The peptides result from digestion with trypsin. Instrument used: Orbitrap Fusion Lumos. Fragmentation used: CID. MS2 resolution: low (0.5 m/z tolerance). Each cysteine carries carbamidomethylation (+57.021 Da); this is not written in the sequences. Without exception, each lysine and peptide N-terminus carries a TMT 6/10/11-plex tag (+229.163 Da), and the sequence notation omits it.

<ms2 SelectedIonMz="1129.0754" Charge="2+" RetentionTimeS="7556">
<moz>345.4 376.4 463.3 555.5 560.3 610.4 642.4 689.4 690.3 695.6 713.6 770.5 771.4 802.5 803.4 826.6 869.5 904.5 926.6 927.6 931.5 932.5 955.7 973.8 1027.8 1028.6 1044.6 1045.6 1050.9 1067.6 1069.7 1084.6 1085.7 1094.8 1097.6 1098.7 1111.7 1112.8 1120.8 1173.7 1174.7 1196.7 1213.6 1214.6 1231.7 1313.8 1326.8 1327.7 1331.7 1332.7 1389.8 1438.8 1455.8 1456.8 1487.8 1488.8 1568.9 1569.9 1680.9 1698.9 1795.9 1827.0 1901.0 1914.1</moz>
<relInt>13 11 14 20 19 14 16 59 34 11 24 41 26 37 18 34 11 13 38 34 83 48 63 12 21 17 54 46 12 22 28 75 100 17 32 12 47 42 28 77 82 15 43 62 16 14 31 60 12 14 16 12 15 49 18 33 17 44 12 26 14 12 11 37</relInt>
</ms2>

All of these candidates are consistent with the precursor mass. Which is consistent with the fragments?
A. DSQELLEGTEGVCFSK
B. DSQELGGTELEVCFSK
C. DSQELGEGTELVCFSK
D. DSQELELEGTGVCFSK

The answer is DSQELELEGTGVCFSK, option D.

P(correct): 99%
What each peak is:
ion	m/z
y1	376.4
y2	463.3
y3	610.4
y4	770.5
y5	869.5
y6	926.6
y7	1027.8
y8	1084.6
y9	1213.6
y10	1326.8
y11	1455.8
y12	1568.9
b1	345.4
b3	560.3
b4	689.4
b5	802.5
b6	931.5
b7	1044.6
b8	1173.7
b10	1331.7
b12	1487.8
y8-17	1067.6
y9-17	1196.7
y11-17	1438.8
y13-17	1680.9
y14-18^2	904.5
b10-18	1313.8
b4 isotope	690.3
y4 isotope	771.4
b5 isotope	803.4
b6 isotope	932.5
y7 isotope	1028.6